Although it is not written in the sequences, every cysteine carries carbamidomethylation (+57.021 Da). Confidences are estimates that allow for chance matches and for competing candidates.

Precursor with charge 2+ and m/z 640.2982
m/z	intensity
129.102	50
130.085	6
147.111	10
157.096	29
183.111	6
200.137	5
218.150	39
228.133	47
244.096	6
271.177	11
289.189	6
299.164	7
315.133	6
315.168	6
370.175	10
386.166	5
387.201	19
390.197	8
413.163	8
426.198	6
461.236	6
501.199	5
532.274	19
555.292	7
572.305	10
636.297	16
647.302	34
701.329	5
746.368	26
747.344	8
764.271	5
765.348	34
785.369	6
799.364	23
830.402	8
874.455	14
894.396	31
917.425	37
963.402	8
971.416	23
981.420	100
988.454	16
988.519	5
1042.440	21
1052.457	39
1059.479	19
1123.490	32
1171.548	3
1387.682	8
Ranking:
1. GVAASEEEM[Oxidation]AAAK | 99%
Modifications: oxidation on M9; Elemental formula: C51H86N14O22S; Neutral mass: 1278.582 Da; Order not shown by the fragments: G1-V2, E8-A10
Peak annotations: 981.420 = y9; 129.102 = a2; 228.133 = b3; 1052.457 = y10; 218.150 = y2; 917.425 = y9-CH4SO; 765.348 = y7; 1123.490 = y11; 894.396 = y8; 157.096 = b2; 636.297 = y6; 988.454 = y10-CH4SO; 271.177 = y3-H2O; 147.111 = y1; 572.305 = y6-CH4SO; 747.344 = y7-H2O; 963.402 = y9-H2O; 130.085 = y1-NH3; 289.189 = y3; 200.137 = a3

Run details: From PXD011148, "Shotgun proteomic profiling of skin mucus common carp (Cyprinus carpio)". The sample originates from Cyprinus carpio. Sample conditions: material: skin mucus; treatment: Ichthyophthirius multifiliis exposure by cohabitation; time: 1 day post-exposure; group: exposed 1 day. The protein sample was treated with trypsin for digestion. What were the spectra measured on? TripleTOF 5600.